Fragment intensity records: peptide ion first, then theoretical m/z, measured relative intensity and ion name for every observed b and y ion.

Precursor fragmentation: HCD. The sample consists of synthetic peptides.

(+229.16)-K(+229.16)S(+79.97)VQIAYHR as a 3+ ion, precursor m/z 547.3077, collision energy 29
175.1190 999 y1+
294.2177 250 b1++
377.7169 809 b2++
427.2511 290 b3++
475.2412 50 y3+
491.2804 559 b4++
546.2783 330 y4+
583.3409 180 b6++
659.3624 310 y5+
664.8726 250 b7++
733.4021 490 b8++
787.4210 420 y6+
886.4894 340 y7+

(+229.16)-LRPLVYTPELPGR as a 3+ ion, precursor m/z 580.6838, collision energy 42
165.1002 37 y3++
175.1190 837 y1+
232.1404 75 y2+
250.1813 187 b2++
298.7077 75 b3++
329.1932 912 y3+
334.6899 225 y6++
343.2543 212 b1+
355.2498 300 b4++
404.7840 237 b5++
442.2773 999 y4+
486.3156 275 b6++
499.3554 112 b2+
536.8395 287 b7++
571.3198 287 y5+
585.3658 75 b8++
596.4081 25 b3+
649.8871 275 b9++
668.3726 861 y6+
706.4291 25 b10++
709.4922 87 b4+
769.4203 150 y7+
808.5606 125 b5+
932.4836 162 y8+
971.6240 62 b6+
1031.5520 50 y9+
1072.6716 50 b7+
1144.6361 50 y10+
1241.6888 87 y11+
1298.7670 50 b9+

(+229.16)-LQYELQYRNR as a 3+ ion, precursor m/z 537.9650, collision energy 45
175.1190 420 y1+
289.1619 170 y2+
304.6668 20 y4++
343.2543 559 b1+
425.2381 90 y6++
445.2630 10 y3+
471.3128 999 b2+
571.2911 10 y8++
608.3263 20 y4+
634.3762 370 b3+
763.4188 310 b4+
849.4689 20 y6+
876.5028 40 b5+
1141.5748 30 y8+

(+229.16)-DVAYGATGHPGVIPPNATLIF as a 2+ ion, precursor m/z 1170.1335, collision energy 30
279.1703 20 y2+
345.1971 60 b1+
444.2656 50 b2+
515.3027 80 b3+
628.3171 60 b11++
677.8513 190 b12++
678.3660 130 b4+
734.3933 410 b13++
735.3875 30 b5+
775.4349 30 y7+
782.9197 50 b14++
806.4246 60 b6+
872.4876 999 y8+
888.4675 70 b16++
907.4723 50 b7+
923.9861 110 b17++
964.4937 80 b8+
974.5099 180 b18++
985.5717 40 y9+
1031.0520 350 b19++
1087.5940 320 b20++
1101.5526 410 b9+
1238.7144 100 y12+
1255.6268 30 b11+
1354.6953 190 b12+
1467.7793 490 b13+

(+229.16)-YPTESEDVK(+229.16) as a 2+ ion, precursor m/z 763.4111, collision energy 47
376.2757 909 y1+
393.2336 999 b1+
475.3441 889 y2+
490.2863 70 b2+
590.3711 200 y3+
591.3340 60 b3+
719.4137 50 y4+
720.3766 80 b4+
806.4457 100 y5+
807.4086 60 b5+
935.4883 40 y6+
936.4512 30 b6+
1036.5360 30 y7+
1051.4781 80 b7+
1133.5887 50 y8+

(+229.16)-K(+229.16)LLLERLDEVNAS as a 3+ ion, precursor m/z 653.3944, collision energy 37
106.0499 360 y1+
177.0870 440 y2+
291.1299 60 y3+
294.2177 559 b1++
350.7597 460 b2++
407.3018 619 b3++
463.8438 360 b4++
528.3651 380 b5++
587.4281 200 b1+
606.4156 160 b6++
662.9576 60 b7++
700.5121 60 b2+
720.4711 999 b8++
784.9924 919 b9++
834.5267 280 b10++
891.5481 619 b11++
926.6803 40 b4+
1032.4956 40 y9+
1055.7229 40 b5+
1145.5797 100 y10+
1258.6637 60 y11+
1371.7478 80 y12+

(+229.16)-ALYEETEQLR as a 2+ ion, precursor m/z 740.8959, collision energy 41
175.1190 879 y1+
288.2030 140 y2+
301.2073 999 b1+
414.2914 689 b2+
416.2616 350 y3+
545.3042 70 y4+
577.3547 529 b3+
646.3519 290 y5+
706.3973 629 b4+
775.3945 190 y6+
835.4399 500 b5+
904.4371 120 y7+
936.4876 200 b6+
1065.5302 130 b7+
1067.5004 180 y8+
1180.5845 160 y9+
1193.5887 40 b8+

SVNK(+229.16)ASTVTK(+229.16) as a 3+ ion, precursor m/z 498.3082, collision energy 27
187.1077 200 b2+
329.7079 380 b4++
365.2265 240 b5++
376.2757 370 y1+
408.7425 100 b6++
459.2663 100 b7++
477.3234 999 y2+
576.3918 579 y3+
596.8869 70 y7++
653.9084 350 y8++
658.4086 120 b4+
677.4395 709 y4+
729.4457 190 b5+
764.4716 470 y5+
816.4777 100 b6+
835.5087 180 y6+

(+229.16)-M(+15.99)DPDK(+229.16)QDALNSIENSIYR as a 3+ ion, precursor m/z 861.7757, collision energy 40
175.1190 999 y1+
338.1823 130 y2+
377.2056 50 b1+
451.2664 80 y3+
492.2325 180 b2+
538.2984 140 y4+
652.3413 589 y5+
652.8315 130 b7++
688.3500 90 b8++
704.3123 60 b4+
744.8921 60 b9++
781.3839 230 y6+
801.9135 100 b10++
894.4680 170 y7+
940.5074 569 y14++
981.5000 290 y8+
1046.5472 749 y16++
1095.5430 450 y9+
1104.0607 80 y17++
1208.6270 270 y10+
1279.6641 999 y11+
1394.6910 170 y12+
1522.7496 100 y13+